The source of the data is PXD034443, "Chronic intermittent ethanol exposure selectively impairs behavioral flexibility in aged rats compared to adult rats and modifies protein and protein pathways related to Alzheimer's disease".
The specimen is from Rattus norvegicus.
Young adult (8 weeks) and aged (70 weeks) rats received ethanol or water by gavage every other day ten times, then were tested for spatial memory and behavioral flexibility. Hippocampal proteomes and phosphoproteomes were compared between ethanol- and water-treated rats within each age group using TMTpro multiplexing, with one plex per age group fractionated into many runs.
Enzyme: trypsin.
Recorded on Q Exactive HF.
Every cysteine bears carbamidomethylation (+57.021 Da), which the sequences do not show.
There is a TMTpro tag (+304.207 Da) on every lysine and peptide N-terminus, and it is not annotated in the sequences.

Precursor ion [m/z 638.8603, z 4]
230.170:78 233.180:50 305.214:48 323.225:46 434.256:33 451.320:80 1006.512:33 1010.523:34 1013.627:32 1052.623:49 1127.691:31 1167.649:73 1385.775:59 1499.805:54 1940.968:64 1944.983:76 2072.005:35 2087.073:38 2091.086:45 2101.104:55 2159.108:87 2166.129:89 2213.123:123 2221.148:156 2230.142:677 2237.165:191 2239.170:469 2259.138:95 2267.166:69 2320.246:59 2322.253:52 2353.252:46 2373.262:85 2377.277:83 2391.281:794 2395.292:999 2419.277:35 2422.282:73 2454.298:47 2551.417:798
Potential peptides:
1. EAKDDEEKEDK, fairly confident, 90%
Chemical formula: C85[13C]28H186N18[15N]8O38; Calculated monoisotopic mass: 2551.4124 Da; Mass error: -0.1 ppm; Backbone bonds with an ion: 5 of 10; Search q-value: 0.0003; Precursor neutral mass: 2551.412 Da
Labelled peaks:
m/z 451.32: y1+ +K
m/z 1127.69: y4+ +KED
m/z 1385.78: y6+ +EE
m/z 434.26: b1+ +E
m/z 1052.62: b4+ +AKD
m/z 1167.65: b5+ +D
m/z 305.21: whole tag